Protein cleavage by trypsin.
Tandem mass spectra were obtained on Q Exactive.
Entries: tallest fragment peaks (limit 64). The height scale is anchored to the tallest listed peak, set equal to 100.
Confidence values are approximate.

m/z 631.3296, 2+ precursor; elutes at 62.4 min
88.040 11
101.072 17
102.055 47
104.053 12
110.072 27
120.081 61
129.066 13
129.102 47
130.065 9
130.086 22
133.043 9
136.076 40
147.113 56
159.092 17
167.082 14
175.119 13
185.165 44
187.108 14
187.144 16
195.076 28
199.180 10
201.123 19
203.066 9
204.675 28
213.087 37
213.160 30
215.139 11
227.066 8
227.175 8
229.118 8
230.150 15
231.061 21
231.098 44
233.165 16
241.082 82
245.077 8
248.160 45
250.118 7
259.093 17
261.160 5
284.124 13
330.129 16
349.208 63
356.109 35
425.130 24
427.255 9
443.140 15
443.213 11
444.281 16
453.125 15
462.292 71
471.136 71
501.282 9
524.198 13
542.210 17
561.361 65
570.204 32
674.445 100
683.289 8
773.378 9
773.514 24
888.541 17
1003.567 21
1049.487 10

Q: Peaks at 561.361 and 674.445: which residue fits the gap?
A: Here the gap is 113.084, a match for leucine or isoleucine (L/I) with its residue mass of 113.084.

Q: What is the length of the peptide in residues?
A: 11 amino acid residues.

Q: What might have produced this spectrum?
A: EEDDVLVLTTK
How sure: 99%
Other possibilities: none

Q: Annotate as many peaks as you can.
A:
- 88.040: imm. D
- 102.055: a1
- 129.102: y1-H2O
- 130.086: y1-NH3
- 147.113: y1
- 185.165: internal VL-CO
- 187.144: internal LT-CO
- 203.066: internal DD-CO
- 213.160: internal VL
- 215.139: internal LT
- 227.066: internal ED-H2O
- 230.150: y2-H2O
- 231.061: internal DD
- 231.098: a2
- 241.082: b2-H2O
- 245.077: internal ED
- 248.160: y2
- 259.093: b2
- 330.129: internal DDV
- 349.208: y3
- 356.109: b3-H2O
- 427.255: internal DVLV
- 443.213: internal DDVL
- 444.281: y4-H2O
- 462.292: y4
- 471.136: b4-H2O
- 561.361: y5
- 570.204: b5-H2O
- 674.445: y6
- 683.289: b6-H2O
- 773.514: y7
- 888.541: y8
- 1003.567: y9